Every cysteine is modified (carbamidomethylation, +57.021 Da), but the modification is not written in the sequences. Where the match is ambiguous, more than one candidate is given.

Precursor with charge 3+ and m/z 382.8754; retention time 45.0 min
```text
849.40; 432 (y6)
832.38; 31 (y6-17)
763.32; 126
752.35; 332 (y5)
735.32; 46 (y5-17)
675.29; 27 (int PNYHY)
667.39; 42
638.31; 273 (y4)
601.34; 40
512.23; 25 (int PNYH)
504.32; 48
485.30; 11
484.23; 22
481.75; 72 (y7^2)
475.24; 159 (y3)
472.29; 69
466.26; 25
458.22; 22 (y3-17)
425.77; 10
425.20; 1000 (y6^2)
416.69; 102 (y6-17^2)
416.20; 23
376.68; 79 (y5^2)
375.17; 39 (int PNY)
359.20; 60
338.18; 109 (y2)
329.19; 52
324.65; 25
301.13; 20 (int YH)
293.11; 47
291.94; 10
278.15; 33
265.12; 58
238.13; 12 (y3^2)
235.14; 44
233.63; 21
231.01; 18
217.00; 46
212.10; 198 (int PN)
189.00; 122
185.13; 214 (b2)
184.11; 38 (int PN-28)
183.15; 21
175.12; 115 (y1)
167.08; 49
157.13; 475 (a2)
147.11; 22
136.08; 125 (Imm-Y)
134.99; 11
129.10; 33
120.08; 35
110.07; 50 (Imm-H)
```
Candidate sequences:
#1 LAIPNYHYR (0.99)
Chemical formula: C54H79N15O13 | Monoisotopic mass: 1145.5982 Da | From protein: Hydroperoxide isomerase ALOXE3 (ALOXE3, Q9BYJ1) | Neutral mass: 1145.604 Da | Order not shown by the fragments: L1-A2

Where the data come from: Organism(s): Homo sapiens. Note that fragmentation was by HCD.